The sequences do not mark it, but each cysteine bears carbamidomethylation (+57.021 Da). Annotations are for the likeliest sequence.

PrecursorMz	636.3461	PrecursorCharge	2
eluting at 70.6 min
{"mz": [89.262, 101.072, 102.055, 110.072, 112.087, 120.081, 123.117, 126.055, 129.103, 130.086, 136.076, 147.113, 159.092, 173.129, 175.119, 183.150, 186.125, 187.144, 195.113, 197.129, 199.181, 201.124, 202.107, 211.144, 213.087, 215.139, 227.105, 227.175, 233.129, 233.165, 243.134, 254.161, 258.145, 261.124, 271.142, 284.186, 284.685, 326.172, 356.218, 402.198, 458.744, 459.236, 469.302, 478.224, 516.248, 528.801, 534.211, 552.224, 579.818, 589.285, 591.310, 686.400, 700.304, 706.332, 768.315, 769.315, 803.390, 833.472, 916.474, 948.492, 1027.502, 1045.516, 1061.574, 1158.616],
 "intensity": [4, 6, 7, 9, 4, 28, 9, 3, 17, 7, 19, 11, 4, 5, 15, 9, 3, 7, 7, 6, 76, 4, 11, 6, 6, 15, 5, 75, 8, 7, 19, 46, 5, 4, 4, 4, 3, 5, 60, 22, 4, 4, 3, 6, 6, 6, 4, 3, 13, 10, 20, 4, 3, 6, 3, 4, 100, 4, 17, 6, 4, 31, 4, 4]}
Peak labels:
102.06 imm(E)
112.09 imm(R-NH3)
173.13 LS-CO internal
175.12 y1
183.15 LP-CO internal
199.18 a2
201.12 LS internal
211.14 LP internal
213.09 PD internal
215.14 LE-CO internal
227.18 b2
243.13 LE internal
326.17 LPD internal
356.22 b3
402.20 y7²⁺
458.74 y8²⁺
469.30 b4
478.22 y4
591.31 y5
706.33 y6
803.39 y7
916.47 y8
1027.50 y9-H2O
1045.52 y9
What it could be:
- LLELPDLSSER, probability 99%
PTMs: none; Formula: C55H94N14O20; Precursor mass error: +0.6 ppm; Explained intensity: 62%; Cleavages seen: 7 of 10; From protein: Coatomer subunit alpha (CPC23, D8LL95); Protein positions: 1155-1165; Taxon: Ectocarpus siliculosus; Observed mass: 1270.678 Da

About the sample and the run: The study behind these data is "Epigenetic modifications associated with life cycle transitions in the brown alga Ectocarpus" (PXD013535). Origin (species): Ectocarpus siliculosus. Experimental condition: strain: Ec32; material: histones from isolated nuclei; extract: acid-extracted histones, SDS-PAGE gel band, protease digest. The peptides result from digestion with trypsin. MS instrument: Q Exactive HF-X | fragmentation: HCD.